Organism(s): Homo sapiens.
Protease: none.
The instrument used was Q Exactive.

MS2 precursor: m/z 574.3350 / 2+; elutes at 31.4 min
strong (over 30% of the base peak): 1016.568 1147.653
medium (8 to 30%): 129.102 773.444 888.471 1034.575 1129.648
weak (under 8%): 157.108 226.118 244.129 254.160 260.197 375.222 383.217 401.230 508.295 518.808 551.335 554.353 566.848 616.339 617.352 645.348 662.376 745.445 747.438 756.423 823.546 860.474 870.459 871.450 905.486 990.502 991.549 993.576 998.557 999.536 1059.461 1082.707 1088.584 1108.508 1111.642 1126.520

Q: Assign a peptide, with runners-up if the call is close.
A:
* RPFPFKDKL (secure)

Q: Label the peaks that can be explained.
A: prec 1147.653, b8 1016.568, b7 888.471, b6 773.444, b8-H2O 998.557, b5 645.348, y2 260.197, b7-H2O 870.459, b6-NH3 756.423, y3 375.222, a5 617.352, b3 401.230, b2 254.160, b7-NH3 871.450, y6 747.438, b8-NH3 999.536, a7 860.474, a6 745.445, b3-H2O 383.217